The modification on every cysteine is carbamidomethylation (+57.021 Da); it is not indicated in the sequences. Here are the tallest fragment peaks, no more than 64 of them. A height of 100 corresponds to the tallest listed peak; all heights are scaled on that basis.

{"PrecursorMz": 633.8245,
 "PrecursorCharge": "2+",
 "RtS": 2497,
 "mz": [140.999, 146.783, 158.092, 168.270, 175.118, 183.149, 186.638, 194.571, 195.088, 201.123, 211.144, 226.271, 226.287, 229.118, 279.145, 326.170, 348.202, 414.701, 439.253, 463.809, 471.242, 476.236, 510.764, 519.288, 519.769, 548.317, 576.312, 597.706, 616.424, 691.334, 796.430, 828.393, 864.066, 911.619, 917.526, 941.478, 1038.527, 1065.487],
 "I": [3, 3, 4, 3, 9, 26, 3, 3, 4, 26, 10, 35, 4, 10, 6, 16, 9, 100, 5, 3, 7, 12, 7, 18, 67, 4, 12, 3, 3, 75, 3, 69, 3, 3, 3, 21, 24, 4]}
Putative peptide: DLPIHGDGTSVR 99%
Modified residues: none | Formula: C53H87N17O19 | Theoretical neutral mass: 1265.6364 Da | Mass error: -1.6 ppm | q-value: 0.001 | Protein match: NAD(P)-binding domain-containing protein (CHLRE_02g083800v5, A0A2K3E0N9) | Species: Chlamydomonas reinhardtii | Cleavage: one end was not made by the enzyme | Order taken from the database: D1-L2, G6-D7, G8-V11
Interpreted peaks: y1 175.118, y5 519.288, y7 691.334, y8 828.393, y8^2 414.701, y9 941.478, y9^2 471.242, y10 1038.527, y10^2 519.769, b2 229.118, b3 326.170, b4 439.253, b5 576.312, y1-NH3 158.092, y10-H2O^2 510.764, a2 201.123, a5 548.317, internal LP-CO 183.149, internal HG 195.088, internal LP 211.144, internal PIH 348.202

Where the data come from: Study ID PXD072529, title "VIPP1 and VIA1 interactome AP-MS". The study covers Synechocystis sp. PCC 6803 and Chlamydomonas reinhardtii. Digestion: trypsin. Which fragmentation method? HCD.